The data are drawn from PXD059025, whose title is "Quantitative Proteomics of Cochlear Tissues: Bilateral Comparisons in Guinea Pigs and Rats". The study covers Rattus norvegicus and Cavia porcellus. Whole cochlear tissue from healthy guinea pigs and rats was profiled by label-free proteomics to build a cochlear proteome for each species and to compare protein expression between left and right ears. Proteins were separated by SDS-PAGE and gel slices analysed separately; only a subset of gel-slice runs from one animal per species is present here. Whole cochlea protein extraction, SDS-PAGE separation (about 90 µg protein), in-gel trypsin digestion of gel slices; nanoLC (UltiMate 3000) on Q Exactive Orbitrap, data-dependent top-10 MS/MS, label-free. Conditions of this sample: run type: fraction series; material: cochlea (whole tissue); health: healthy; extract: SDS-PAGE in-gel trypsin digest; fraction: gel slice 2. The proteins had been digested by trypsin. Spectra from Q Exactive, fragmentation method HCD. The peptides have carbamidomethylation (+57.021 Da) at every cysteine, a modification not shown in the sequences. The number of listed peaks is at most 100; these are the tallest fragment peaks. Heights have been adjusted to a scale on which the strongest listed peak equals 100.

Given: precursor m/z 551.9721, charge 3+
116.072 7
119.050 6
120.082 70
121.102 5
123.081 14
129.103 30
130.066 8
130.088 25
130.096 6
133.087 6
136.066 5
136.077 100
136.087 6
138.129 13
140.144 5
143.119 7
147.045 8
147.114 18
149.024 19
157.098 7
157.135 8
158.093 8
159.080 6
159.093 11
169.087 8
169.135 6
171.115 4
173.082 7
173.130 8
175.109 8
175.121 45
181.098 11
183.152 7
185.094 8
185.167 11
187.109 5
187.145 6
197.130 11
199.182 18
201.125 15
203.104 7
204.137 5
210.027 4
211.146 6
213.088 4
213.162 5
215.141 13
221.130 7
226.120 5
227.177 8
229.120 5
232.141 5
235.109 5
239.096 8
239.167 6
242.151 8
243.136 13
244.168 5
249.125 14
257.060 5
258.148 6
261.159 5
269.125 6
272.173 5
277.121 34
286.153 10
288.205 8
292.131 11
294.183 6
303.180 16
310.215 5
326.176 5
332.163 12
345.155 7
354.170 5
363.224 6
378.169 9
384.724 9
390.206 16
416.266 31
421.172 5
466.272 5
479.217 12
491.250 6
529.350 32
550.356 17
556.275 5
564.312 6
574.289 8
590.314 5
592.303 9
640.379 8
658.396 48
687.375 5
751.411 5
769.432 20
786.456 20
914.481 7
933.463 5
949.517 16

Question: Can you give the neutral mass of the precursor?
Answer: From (m/z − 1.00728) × 3 we get 1652.894 Da.

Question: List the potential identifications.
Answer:
1. TTFELIYQELLQR (confidence 99%)

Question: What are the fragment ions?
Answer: y1 at 175.121; y2 at 303.180; y3 at 416.266; y4 at 529.350; y5 at 658.396; y6 at 786.456; y7 at 949.517; b2 at 203.104; b4 at 479.217; b5 at 592.303; y1-NH3 at 158.093; y2-NH3 at 286.153; y5-H2O at 640.379; y6-NH3 at 769.432; y6-H2O++ at 384.724; b2-H2O at 185.094; b3-H2O at 332.163; b5-H2O at 574.289; b6-H2O at 687.375; a2 at 175.109; int. LI-CO at 199.182; int. EL-CO at 215.141; int. TF-CO at 221.130; int. LI at 227.177; int. LQ at 242.151; int. EL at 243.136; int. TF at 249.125; int. FE at 277.121; int. YQ at 292.131; int. TFE at 378.169; int. FEL at 390.206; Imm-F at 120.082; Imm-Y at 136.077

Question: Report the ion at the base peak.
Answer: The signal at m/z 136.077 corresponds to Imm-Y, namely the immonium ion of tyrosine.

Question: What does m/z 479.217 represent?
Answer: The ion at m/z 479.217 is b4, corresponding to the first 4 residues (TTFE), charge 1+.